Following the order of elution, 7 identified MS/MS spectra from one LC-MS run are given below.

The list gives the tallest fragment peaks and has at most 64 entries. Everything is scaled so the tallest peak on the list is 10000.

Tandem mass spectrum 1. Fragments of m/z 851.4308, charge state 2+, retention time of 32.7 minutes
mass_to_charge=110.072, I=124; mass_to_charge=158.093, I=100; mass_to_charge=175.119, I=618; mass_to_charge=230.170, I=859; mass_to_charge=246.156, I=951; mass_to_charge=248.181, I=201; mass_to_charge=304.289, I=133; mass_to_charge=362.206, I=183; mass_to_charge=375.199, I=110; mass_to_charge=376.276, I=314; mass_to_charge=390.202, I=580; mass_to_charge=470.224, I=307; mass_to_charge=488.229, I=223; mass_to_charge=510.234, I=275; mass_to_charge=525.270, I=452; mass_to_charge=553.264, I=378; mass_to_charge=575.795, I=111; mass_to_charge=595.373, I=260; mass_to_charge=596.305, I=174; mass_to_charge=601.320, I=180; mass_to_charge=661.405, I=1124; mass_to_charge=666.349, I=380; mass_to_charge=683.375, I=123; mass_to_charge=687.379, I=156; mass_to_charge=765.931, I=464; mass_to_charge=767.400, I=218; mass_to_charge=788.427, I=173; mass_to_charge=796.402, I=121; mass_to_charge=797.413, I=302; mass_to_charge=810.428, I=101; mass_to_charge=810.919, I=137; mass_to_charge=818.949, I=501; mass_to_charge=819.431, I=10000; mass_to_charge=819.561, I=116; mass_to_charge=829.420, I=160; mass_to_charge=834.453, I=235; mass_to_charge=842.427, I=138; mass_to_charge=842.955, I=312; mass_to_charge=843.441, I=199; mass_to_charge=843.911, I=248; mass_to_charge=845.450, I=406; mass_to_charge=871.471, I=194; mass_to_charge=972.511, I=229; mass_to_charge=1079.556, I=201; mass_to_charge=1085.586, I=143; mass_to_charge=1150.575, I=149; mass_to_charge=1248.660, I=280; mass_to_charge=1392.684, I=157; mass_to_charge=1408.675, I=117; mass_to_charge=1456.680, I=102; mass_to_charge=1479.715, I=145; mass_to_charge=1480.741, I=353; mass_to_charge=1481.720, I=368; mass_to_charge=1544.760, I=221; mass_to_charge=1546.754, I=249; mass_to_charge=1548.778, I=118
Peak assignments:
175.119,y1+
246.156,y2+
375.199,y3+
687.379,y6+
788.427,y7+
390.202,b1+
553.264,b2+
666.349,b3+
767.400,b4+
158.093,y1-NH3+
972.511,y9-CH4SO+
1248.660,y11-CH4SO+
1150.575,b8-CH4SO+
362.206,a1+
525.270,a2+
819.431,precursor-CH4SO++
842.427,precursor-H2O++
230.170,whole tag
Matches: {"[TMT6plex]-C[Carbamidomethyl]YLTM[Oxidation]TQALEAR": "99%"}
Matched intensity: 63% | Bond coverage: 9 of 11

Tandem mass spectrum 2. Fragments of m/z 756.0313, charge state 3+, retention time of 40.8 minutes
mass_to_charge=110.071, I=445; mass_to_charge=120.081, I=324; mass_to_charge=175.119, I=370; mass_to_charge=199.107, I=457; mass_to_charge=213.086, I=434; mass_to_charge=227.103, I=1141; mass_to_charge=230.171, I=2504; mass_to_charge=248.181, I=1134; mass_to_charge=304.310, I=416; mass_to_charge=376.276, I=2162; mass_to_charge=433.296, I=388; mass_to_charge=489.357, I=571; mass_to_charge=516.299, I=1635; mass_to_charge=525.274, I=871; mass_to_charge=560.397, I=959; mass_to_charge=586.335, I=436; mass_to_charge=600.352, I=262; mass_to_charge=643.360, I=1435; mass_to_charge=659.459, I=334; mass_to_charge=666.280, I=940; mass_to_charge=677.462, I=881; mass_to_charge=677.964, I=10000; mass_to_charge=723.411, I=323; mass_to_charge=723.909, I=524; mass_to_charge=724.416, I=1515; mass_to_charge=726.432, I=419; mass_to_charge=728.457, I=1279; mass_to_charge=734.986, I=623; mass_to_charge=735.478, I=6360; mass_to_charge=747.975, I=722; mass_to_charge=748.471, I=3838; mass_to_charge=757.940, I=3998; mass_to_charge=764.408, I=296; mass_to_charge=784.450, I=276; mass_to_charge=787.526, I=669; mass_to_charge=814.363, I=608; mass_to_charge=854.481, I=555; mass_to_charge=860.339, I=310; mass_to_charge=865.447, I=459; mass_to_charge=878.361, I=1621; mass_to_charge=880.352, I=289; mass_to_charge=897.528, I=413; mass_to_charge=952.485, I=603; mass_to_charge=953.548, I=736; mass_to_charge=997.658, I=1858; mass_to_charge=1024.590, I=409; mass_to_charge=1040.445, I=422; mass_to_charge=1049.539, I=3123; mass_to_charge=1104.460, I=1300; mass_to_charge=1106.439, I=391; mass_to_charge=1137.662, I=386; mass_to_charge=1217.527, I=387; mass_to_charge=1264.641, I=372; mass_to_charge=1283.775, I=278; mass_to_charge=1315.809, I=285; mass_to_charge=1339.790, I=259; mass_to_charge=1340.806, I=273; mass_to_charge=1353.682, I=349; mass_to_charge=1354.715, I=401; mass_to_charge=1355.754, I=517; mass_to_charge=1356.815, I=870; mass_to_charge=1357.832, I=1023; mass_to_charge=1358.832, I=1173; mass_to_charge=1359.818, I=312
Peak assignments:
175.119,y1+
764.408,y6+
865.447,y7+
952.485,y8+
1049.539,y9+
525.274,y9++
666.280,b3+
878.361,b5+
1104.460,b7+
1217.527,b8+
814.363,b5-CH4SO+
860.339,b5-H2O+
120.081,imm. F
230.171,whole tag
Matches: {"[TMT6plex]-C[Carbamidomethyl]M[Oxidation]EPDPEIPSTFNSLQR": "99%"}
Matched intensity: 20% | Bond coverage: 8 of 16

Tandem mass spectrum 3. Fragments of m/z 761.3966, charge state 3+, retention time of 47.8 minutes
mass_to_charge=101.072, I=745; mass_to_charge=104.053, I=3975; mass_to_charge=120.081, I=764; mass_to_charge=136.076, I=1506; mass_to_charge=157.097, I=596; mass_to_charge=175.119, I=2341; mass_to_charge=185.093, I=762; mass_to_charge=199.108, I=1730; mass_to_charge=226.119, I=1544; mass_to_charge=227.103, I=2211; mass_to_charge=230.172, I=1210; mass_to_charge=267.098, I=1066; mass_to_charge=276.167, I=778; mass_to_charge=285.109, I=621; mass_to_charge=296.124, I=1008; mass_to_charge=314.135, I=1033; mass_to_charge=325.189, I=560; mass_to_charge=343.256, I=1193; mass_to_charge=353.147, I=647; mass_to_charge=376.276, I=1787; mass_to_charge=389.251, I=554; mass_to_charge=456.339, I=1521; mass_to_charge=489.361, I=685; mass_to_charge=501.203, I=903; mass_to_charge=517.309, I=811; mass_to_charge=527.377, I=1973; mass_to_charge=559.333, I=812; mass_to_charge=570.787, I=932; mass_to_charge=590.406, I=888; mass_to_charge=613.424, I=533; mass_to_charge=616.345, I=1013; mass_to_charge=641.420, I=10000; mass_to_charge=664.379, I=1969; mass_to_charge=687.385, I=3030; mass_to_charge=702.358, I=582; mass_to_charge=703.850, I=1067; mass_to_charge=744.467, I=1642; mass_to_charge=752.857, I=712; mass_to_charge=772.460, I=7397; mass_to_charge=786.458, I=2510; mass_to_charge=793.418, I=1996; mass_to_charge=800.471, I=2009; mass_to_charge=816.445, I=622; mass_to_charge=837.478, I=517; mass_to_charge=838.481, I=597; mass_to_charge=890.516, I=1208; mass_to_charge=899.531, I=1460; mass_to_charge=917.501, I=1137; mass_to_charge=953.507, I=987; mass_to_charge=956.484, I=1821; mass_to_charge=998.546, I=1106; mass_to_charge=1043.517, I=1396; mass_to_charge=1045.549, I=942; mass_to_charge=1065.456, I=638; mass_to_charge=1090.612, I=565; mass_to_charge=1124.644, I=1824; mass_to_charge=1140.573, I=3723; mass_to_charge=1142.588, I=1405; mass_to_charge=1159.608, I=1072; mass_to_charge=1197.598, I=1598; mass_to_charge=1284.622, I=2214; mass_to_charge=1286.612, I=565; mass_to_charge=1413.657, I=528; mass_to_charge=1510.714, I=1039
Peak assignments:
175.119,y1+
276.167,y2+
389.251,y3+
517.309,y4+
664.379,y5+
793.418,y6+
956.484,y7+
1043.517,y8+
1140.573,y9+
570.787,y9++
1197.598,y10+
1284.622,y11+
1413.657,y12+
1510.714,y13+
343.256,b1+
456.339,b2+
527.377,b3+
641.420,b4+
772.460,b5+
998.546,b7+
613.424,a4+
744.467,a5+
157.097,int(PS-CO)
185.093,int(PS)
199.108,int(PE-CO)
227.103,int(PE)
296.124,int(PES-H2O)
314.135,int(PES)
101.072,imm. Q
104.053,imm. M
120.081,imm. F
136.076,imm. Y
230.172,whole tag
Matches: {"[TMT6plex]-LIANMPESGPSYEFQLTR": "99%"}
Matched intensity: 65% | Bond coverage: 17 of 17
Likely also present: [TMT6plex]-LTDQVMQNPQVLAALQER [z=3] - b3+ 559.333, y5+ 616.345, b4+ 687.385, b5+ 786.458, y8+ 899.531, b6+ 917.501, b7+ 1045.549, y10+ 1124.644

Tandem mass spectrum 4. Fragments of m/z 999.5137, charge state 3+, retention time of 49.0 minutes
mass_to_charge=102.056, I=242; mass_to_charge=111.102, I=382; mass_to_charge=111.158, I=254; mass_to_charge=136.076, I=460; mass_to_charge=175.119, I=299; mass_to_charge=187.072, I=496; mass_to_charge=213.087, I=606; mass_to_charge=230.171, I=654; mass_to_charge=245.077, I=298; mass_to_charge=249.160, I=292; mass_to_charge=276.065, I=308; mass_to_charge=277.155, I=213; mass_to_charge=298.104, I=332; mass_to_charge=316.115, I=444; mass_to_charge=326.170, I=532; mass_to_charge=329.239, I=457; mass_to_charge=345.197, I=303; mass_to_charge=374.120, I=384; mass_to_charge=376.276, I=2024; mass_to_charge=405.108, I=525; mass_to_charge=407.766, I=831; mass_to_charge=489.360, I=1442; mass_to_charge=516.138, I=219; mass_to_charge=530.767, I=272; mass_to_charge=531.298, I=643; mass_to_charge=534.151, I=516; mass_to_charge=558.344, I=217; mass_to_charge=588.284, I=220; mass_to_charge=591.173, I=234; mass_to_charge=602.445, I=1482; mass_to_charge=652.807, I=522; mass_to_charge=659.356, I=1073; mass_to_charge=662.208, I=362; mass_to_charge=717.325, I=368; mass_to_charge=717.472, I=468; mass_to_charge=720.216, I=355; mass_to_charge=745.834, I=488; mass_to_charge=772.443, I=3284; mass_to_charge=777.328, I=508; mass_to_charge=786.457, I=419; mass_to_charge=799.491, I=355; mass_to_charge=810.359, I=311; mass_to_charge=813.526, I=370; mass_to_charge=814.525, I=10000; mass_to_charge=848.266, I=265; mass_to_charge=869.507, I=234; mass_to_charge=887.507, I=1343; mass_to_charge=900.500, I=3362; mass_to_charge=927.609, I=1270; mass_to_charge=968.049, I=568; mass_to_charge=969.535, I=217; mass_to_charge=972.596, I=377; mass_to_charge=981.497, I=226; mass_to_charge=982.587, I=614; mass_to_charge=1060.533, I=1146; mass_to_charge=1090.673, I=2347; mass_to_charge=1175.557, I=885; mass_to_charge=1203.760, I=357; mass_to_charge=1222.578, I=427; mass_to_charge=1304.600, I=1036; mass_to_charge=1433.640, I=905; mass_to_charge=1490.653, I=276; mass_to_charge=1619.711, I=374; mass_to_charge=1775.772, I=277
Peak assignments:
376.276,y1+
489.360,y2+
602.445,y3+
717.472,y4+
814.525,y5+
407.766,y5++
927.609,y6+
1090.673,y7+
1203.760,y8+
329.239,b1+
531.298,b3+
659.356,b4+
772.443,b5+
900.500,b6+
1060.533,b7+
1175.557,b8+
1304.600,b9+
1433.640,b10+
1490.653,b11+
1619.711,b12+
1775.772,b14-H2O+
187.072,int(EG)
213.087,int(PD)
245.077,int(DE)
249.160,int(IY-CO)
276.065,int(C[Carbamidomethyl]D)
277.155,int(IY)
298.104,int(EEG-H2O)
316.115,int(EEG)
326.170,int(IPD)
374.120,int(DEE)
405.108,int(C[Carbamidomethyl]DE)
534.151,int(C[Carbamidomethyl]DEE)
102.056,imm. E
136.076,imm. Y
230.171,whole tag
Matches: {"[TMT6plex]-VSDQIQC[Carbamidomethyl]DEEGESSIYIPDIIK[TMT6plex]": "99%"}
Matched intensity: 79% | Bond coverage: 19 of 21

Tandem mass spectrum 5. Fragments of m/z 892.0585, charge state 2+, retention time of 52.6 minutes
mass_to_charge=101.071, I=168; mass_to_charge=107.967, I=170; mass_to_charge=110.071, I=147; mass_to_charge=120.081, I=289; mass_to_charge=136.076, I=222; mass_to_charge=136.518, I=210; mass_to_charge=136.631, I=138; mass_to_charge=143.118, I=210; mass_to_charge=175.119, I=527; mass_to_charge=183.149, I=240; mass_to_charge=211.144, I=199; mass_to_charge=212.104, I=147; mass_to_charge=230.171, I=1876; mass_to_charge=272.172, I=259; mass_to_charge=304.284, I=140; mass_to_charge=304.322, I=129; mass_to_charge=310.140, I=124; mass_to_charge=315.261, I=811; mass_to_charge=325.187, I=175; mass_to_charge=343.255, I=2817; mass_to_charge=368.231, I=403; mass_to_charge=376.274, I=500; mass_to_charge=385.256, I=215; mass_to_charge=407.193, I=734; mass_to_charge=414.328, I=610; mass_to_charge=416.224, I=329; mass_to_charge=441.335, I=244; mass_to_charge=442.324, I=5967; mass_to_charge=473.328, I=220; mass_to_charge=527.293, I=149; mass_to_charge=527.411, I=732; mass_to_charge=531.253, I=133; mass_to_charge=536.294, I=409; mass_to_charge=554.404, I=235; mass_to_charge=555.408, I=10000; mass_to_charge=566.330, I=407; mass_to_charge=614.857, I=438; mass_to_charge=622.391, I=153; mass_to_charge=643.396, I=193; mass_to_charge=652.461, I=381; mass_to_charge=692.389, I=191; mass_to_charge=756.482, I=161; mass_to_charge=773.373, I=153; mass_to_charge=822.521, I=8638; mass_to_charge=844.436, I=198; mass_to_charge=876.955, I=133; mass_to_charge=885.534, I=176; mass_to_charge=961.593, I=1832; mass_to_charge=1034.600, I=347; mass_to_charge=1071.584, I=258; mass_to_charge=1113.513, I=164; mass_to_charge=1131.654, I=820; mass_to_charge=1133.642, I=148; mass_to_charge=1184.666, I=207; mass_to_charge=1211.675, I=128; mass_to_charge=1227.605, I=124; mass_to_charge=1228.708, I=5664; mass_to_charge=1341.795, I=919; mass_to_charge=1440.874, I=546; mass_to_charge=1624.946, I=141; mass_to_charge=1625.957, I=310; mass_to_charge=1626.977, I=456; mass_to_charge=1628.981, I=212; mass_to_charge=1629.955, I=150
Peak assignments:
175.119,y1+
385.256,y3+
822.521,y7+
1034.600,y9+
1131.654,y10+
566.330,y10++
1228.708,y11+
614.857,y11++
1341.795,y12+
343.255,b1+
442.324,b2+
555.408,b3+
652.461,b4+
961.593,b7+
368.231,y3-NH3+
1211.675,y11-NH3+
315.261,a1+
414.328,a2+
527.411,a3+
183.149,int(LP-CO)
211.144,int(LP)
310.140,int(PPD)
325.187,int(PLN)
407.193,int(PPPD)
230.171,whole tag
Matches: {"[TMT6plex]-LVLPPPDPLNLPLR": "99%"}
Matched intensity: 84% | Bond coverage: 8 of 13

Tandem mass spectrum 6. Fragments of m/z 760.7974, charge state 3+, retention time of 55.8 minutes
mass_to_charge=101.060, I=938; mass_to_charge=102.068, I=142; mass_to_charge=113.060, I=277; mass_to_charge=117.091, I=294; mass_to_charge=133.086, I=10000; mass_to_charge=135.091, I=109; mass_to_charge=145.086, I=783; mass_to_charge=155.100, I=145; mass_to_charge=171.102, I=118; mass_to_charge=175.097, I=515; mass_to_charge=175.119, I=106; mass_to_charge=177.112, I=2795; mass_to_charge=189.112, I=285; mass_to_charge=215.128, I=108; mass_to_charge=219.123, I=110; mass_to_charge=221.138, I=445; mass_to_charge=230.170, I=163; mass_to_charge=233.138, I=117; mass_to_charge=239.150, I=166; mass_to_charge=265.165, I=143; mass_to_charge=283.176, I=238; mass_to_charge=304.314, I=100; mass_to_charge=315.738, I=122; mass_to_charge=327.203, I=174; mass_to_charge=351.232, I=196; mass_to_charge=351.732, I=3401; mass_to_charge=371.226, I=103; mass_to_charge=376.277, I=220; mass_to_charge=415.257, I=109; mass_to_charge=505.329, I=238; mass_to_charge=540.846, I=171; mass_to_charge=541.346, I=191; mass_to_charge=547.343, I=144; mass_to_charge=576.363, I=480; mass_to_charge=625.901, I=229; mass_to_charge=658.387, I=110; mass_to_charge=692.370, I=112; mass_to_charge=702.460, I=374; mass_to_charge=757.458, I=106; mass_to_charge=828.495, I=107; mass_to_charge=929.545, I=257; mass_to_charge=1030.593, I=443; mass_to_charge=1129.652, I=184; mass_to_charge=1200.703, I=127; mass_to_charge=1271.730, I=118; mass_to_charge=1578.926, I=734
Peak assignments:
175.119,y1+
658.387,y5+
757.458,y6+
828.495,y7+
929.545,y8+
1030.593,y9+
1129.652,y10+
1200.703,y11+
1271.730,y12+
1578.926,y15+
702.460,b2+
351.732,b2++
505.329,b5++
540.846,b6++
576.363,b7++
625.901,b8++
230.170,whole tag
541.346,b6++ isotope
Matches: {"[TMT6plex]-K[TMT6plex]DPPLAAVTTAVQELLR": "99%"}
Matched intensity: 28% | Bond coverage: 10 of 16

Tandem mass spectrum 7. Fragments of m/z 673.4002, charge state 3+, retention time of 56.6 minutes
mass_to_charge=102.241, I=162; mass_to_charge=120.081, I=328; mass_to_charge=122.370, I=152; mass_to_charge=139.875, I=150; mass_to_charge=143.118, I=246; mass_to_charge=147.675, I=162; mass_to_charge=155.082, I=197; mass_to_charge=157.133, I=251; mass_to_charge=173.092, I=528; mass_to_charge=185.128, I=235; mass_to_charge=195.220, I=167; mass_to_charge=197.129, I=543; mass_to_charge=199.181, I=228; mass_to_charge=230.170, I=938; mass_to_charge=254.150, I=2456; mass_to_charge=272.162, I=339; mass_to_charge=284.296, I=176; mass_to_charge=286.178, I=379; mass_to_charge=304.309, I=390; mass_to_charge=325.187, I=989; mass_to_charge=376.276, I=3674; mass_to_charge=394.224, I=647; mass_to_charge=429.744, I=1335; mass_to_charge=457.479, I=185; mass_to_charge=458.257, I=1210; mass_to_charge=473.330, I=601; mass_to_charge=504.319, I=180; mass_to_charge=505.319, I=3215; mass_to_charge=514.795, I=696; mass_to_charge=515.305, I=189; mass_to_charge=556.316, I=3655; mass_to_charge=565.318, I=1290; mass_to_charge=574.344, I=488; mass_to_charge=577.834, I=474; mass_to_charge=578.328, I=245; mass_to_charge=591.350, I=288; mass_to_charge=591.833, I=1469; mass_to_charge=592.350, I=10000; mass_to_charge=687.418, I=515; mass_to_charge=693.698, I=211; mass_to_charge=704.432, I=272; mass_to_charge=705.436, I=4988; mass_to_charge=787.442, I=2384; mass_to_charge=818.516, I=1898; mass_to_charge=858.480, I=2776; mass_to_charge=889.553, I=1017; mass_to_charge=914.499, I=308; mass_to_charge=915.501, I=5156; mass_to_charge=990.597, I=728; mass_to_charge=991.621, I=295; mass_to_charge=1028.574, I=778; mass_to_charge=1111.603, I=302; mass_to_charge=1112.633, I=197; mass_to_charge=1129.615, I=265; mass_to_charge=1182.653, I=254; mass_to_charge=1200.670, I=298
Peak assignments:
376.276,y1+
505.319,y2+
592.350,y3+
705.436,y4+
818.516,y5+
889.553,y6+
990.597,y7+
787.442,b5+
858.480,b6+
915.501,b7+
1028.574,b8+
1200.670,b10+
574.344,y3-H2O+
687.418,y4-H2O+
1182.653,b10-H2O+
155.082,int(TA-H2O)
157.133,int(LA-CO)
173.092,int(TA)
185.128,int(LA)
254.150,int(GLT-H2O)
272.162,int(GLT)
286.178,int(LTA)
230.170,whole tag
Matches: {"[TMT6plex]-DTLDLAGLTALLSEK[TMT6plex]": "99%"}
Matched intensity: 71% | Bond coverage: 10 of 14

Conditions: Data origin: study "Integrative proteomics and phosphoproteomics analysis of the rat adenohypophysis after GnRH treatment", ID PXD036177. Species sampled: Rattus norvegicus. Recorded for this sample: material: adenohypophysis; multiplexed conditions: negative control and GnRH (gonadorelin) treated. Enzyme: trypsin. The mass spectrometer used was Q Exactive HF, with HCD as the fragmentation method.